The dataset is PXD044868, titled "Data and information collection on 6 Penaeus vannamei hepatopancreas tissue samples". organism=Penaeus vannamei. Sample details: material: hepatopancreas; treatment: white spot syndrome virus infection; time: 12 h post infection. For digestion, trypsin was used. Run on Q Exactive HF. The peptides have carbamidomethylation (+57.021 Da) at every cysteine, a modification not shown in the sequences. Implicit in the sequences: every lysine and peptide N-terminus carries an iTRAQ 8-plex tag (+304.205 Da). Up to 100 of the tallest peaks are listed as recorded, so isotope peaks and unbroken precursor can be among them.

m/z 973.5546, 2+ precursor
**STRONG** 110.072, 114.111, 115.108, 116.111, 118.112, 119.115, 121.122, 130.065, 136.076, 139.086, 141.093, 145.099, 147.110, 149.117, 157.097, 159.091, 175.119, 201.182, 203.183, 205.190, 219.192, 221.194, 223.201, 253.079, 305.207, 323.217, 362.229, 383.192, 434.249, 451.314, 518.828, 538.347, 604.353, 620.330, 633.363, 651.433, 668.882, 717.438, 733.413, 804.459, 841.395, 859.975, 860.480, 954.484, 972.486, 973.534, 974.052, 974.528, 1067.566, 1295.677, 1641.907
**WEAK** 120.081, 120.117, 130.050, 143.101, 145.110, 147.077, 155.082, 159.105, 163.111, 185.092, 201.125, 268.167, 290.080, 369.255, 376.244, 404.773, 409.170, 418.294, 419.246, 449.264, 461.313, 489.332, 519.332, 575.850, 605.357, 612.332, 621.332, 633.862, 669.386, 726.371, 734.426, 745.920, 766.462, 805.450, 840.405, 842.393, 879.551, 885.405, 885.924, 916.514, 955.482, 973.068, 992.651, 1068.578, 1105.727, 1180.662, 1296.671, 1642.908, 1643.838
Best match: GSYNDILLDISK - 0.99
Modifications: only the fixed ones
Theoretical neutral mass: 1945.0982 Da
Precursor error: -1.8 ppm
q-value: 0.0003
Species: Penaeus vannamei
Precursor neutral mass: 1945.095 Da
Residues whose order the peaks leave open: none
Fragment ions: 451.314 -> y1; 538.347 -> y2; 651.433 -> y3; 766.462 -> y4; 879.551 -> y5; 1105.727 -> y7; 362.229 -> b1; 449.264 -> b2; 612.332 -> b3; 726.371 -> b4; 841.395 -> b5; 954.484 -> b6; 1067.566 -> b7; 1180.662 -> b8; 1295.677 -> b9; 136.076 -> Imm-Y; 114.111 -> reporter ion; 115.108 -> reporter ion; 116.111 -> reporter ion; 118.112 -> reporter ion; 119.115 -> reporter ion; 120.117 -> reporter ion; 121.122 -> reporter ion; 842.393 -> b5 isotope; 955.482 -> b6 isotope; 1068.578 -> b7 isotope; 1296.671 -> b9 isotope